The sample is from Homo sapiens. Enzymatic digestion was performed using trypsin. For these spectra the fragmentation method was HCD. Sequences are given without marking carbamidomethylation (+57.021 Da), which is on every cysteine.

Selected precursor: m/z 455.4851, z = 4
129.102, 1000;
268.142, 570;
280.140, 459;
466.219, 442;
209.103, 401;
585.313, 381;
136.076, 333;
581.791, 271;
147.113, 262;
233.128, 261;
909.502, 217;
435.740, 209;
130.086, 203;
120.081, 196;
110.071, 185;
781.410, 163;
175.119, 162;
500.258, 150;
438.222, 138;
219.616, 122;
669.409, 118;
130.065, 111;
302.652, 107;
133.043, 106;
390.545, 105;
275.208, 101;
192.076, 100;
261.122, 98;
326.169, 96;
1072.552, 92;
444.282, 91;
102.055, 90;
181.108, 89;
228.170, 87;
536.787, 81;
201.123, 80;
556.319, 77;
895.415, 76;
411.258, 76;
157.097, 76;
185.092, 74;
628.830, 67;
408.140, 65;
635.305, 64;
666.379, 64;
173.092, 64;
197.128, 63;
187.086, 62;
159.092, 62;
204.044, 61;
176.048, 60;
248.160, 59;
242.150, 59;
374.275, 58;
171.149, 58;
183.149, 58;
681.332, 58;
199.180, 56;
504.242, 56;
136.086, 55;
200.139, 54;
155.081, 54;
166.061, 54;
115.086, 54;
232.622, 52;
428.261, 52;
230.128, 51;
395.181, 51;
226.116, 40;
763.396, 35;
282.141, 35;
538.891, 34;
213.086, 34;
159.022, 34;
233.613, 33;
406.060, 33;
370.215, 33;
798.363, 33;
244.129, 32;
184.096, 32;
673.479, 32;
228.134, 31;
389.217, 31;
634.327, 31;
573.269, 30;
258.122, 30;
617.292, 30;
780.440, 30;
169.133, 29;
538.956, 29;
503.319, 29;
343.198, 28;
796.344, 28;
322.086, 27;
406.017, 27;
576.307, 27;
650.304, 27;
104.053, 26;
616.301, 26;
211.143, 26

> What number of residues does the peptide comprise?
Length: 15 residues.

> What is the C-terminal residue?
Lysine (K).

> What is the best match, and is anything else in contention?
AHAWPSPYKDYEVKK
How sure: 99%

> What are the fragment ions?
147.113 [y1] | 275.208 [y2] | 374.275 [y3] | 503.319 [y4] | 666.379 [y5] | 781.410 [y6] | 909.502 [y7] | 536.787 [y8(2+)] | 585.313 [y9(2+)] | 390.545 [y9(3+)] | 628.830 [y10(2+)] | 209.103 [b2] | 280.140 [b3] | 466.219 [b4] | 233.613 [b4(2+)] | 282.141 [b5(2+)] | 650.304 [b6] | 129.102 [y1-H2O] | 130.086 [y1-NH3] | 763.396 [y6-H2O] | 576.307 [y9-H2O(2+)] | 181.108 [a2] | 438.222 [a4] | 389.217 [PYK internal] | 395.181 [HAW internal] | 408.140 [DYE internal] | 504.242 [PYKD internal] | 102.055 [imm(E)] | 110.071 [imm(H)] | 136.076 [imm(Y)] | 159.092 [imm(W)]